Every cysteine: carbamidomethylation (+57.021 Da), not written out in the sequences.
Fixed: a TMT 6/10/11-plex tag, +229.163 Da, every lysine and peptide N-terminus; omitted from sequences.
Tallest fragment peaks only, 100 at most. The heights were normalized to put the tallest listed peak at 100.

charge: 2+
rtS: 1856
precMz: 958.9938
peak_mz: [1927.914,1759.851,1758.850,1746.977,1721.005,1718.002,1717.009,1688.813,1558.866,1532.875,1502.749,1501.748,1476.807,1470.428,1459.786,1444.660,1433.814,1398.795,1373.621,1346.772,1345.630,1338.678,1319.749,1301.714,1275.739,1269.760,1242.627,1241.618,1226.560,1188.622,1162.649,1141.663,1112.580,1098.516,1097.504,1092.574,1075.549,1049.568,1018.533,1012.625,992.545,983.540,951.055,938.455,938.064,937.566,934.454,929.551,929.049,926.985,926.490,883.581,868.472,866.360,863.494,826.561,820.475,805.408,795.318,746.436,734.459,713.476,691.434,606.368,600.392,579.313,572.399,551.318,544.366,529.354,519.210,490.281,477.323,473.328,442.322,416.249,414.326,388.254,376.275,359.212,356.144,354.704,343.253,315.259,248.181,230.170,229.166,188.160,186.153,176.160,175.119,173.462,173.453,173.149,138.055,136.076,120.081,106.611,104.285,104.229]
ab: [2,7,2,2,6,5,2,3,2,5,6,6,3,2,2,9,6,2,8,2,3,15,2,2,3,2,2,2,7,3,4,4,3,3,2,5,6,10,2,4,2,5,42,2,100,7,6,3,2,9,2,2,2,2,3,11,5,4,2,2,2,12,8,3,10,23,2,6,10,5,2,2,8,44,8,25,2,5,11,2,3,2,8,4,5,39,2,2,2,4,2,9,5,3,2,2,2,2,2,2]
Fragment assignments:
y1: 376.275
y2: 473.328
y3: 544.366
y4: 691.434
y5: 820.475
y6: 983.540
y7: 1112.580
y8: 1241.618
y9: 1338.678
y10: 1501.748
b1: 416.249
b2: 579.313
b4: 805.408
b5: 934.454
b6: 1097.504
b7: 1226.560
b8: 1373.621
b9: 1444.660
a1: 388.254
a2: 551.318
a8: 1345.630
internal PEE: 356.144
internal YPEE: 519.210
internal PEEYEF: 795.318
immonium F: 120.081
immonium Y: 136.076
cleaved tag: 230.170
y8 iso1: 1242.627
y10 iso1: 1502.749
Possible peptides:
  WYPEEYEFAPK 0.99
Elemental formula: C88[13C]8H131N15[15N]2O24
Intensity explained: 40%
Organism: Homo sapiens
Precursor neutral mass: 1915.973 Da
Residues the ladder does not order: none

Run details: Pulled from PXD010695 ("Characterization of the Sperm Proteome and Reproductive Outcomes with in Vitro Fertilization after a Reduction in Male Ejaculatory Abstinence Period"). Source organism: Homo sapiens. Recorded for this sample: material: sperm from semen; clinical group: normal. The peptides come from proteins digested with trypsin. Precursors were fragmented using HCD; instrument: Orbitrap Fusion.